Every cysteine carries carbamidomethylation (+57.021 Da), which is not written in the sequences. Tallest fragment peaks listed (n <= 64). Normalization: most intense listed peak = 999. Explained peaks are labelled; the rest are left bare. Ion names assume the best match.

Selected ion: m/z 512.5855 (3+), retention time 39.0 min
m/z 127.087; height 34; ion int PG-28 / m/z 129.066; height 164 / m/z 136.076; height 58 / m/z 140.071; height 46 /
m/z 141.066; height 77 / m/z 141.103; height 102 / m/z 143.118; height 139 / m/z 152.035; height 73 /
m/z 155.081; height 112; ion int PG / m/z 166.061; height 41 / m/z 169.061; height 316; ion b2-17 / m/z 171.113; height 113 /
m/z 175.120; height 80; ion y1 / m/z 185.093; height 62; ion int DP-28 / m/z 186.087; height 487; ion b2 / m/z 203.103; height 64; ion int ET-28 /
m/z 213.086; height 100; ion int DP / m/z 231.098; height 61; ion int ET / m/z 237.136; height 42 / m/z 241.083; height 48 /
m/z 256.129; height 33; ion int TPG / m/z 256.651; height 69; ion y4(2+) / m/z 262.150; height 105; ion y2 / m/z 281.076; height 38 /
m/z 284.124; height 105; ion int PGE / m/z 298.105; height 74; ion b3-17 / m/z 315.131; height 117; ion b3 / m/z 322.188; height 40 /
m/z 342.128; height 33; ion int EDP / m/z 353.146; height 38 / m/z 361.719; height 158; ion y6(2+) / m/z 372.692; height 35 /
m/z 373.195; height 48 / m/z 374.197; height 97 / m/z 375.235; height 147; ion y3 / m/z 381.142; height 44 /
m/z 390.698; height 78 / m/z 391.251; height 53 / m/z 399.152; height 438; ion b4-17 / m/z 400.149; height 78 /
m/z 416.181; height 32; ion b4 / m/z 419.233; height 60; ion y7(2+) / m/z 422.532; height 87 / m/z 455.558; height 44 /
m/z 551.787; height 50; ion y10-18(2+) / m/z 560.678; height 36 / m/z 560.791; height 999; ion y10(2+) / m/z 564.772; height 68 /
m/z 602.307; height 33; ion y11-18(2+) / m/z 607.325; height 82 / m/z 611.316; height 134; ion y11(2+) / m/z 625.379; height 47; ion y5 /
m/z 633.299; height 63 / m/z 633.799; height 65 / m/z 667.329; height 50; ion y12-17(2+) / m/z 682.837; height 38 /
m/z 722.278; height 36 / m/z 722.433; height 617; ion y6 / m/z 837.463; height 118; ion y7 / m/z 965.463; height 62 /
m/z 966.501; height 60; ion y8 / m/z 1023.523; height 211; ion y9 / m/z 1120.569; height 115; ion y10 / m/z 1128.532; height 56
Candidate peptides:
  GQETPGEDPLHLSR [secure]
Calculated monoisotopic mass: 1534.7376 Da | Protein: Probable exo-1,4-beta-xylosidase bxlB (bxlB, Q2TYT2) | Position in protein: 188-201 | Protein's organism: Aspergillus oryzae

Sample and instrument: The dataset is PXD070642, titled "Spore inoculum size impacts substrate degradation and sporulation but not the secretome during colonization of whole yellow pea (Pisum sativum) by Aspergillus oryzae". The study covers Lathyrus oleraceus and Aspergillus oryzae RIB40. The sample: material: aqueous extract of colonized pea; time: 7 days; medium: whole yellow pea (solid-state fermentation). The protease used was trypsin. MS instrument: Orbitrap Exploris 480.